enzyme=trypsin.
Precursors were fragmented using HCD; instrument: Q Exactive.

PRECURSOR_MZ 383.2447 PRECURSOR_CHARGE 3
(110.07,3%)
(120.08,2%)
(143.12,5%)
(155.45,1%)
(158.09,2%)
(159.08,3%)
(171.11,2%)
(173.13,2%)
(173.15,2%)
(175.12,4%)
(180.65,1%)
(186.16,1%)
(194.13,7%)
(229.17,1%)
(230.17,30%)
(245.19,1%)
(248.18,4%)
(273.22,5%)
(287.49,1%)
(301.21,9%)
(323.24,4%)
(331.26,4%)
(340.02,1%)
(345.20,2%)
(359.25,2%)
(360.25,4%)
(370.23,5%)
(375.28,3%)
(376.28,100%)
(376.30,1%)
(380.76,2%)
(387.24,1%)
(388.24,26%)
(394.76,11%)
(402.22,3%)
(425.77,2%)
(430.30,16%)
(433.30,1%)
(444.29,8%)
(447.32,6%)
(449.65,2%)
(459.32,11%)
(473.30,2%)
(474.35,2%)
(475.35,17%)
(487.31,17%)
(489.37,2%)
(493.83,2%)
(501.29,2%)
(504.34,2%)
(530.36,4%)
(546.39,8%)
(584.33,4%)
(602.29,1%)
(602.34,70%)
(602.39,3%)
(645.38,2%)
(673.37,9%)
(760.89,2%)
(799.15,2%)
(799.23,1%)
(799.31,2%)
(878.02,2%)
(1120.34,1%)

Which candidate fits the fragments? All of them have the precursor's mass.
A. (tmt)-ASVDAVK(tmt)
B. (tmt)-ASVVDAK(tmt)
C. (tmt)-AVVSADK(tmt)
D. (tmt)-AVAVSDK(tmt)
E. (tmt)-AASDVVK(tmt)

A, which is (tmt)-ASVDAVK(tmt).

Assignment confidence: high
What each peak is: 143.12 is internal-AV-CO | 171.11 is internal-AV | 230.17 is intact tag | 273.22 is a1 | 301.21 is b1 | 359.25 is y1-NH3 | 360.25 is a2 | 370.23 is b2-H2O | 376.28 is y1 | 388.24 is b2 | 459.32 is a3 | 475.35 is y2 | 487.31 is b3 | 546.39 is y3 | 584.33 is b4-H2O | 602.34 is b4 | 645.38 is a5 | 673.37 is b5